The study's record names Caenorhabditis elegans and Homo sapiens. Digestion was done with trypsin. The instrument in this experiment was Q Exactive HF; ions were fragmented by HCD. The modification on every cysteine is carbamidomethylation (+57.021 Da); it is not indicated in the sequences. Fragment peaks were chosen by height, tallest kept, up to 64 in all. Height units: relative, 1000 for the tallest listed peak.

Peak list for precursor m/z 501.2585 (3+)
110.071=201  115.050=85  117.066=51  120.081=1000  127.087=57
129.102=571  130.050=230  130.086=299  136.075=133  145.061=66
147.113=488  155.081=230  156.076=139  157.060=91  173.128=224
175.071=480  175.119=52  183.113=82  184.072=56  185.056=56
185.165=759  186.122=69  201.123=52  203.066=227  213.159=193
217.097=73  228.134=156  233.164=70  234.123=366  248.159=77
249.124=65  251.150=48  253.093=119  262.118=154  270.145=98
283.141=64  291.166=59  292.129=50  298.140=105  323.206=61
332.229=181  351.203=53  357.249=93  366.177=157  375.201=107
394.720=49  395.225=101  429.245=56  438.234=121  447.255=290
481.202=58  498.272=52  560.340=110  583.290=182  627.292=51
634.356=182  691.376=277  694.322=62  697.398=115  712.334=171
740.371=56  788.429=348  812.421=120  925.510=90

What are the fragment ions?
y1 +K 147.113; y3 +GK 332.229; y4 +N(+0.98) 447.255; y5 +I 560.340; y6 +H 697.398; y7 +D 812.421; y8 +L 925.510; b2 +DS 203.066; y1-H2O 129.102; y1-NH3 130.086; y4-H2O 429.245; b2-H2O 185.056; b3-H2O 298.140; a2 175.071; internal LDH 366.177; internal INF 375.201; internal DHIN(+0.98) 481.202; imm H 110.071; imm F 120.081

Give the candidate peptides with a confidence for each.
DSINFLDHIN(+0.98)GKK [99%]

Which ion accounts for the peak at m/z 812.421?
m/z 812.421, ion y7, the last 7 residues (DHINGKK), charge 1+.